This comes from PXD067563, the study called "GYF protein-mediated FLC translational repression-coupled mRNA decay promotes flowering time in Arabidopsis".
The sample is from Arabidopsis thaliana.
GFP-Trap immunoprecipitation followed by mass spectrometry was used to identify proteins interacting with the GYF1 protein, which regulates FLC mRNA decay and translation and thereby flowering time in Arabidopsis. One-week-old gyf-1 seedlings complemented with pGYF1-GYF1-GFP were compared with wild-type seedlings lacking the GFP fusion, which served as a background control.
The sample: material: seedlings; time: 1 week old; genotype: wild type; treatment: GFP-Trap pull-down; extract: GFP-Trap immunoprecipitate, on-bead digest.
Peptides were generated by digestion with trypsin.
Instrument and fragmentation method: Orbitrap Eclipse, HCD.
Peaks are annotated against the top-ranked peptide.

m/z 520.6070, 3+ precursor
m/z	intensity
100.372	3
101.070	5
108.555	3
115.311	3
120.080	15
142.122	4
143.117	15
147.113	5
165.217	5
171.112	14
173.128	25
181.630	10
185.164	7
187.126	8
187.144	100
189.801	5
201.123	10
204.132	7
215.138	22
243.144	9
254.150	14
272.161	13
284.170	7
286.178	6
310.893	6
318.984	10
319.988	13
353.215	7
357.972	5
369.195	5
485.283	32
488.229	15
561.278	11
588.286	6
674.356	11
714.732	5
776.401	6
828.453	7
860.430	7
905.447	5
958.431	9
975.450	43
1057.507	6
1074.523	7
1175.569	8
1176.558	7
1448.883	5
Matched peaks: a2 at 187.144; y8 at 975.450; int. VT-CO at 173.128; b2 at 215.138; y8++ at 488.229; int. AV-CO at 143.117; int. AVT-H2O at 254.150; int. AV at 171.112; int. AVT at 272.161; y4 at 561.278; y5 at 674.356; int. VT at 201.123; y8-NH3 at 958.431; y10 at 1175.569; y9 at 1074.523; y7 at 860.430; y2 at 284.170; y10++ at 588.286; b3 at 286.178; y9-NH3 at 1057.507; y1 at 147.113
Sequence: TIAVTVN[Deamidated]GEIYNHK
ID confidence: almost certain, 99%
Other candidates: nothing close
Mods: deamidation on N7; Theoretical neutral mass: 1558.7991 Da; Error: +0.0 ppm; Matched intensity: 64%; Bond coverage: 10 of 13; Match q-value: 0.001; Order not fixed by the main ion series: T1-I2, G8-E9, Y11-N12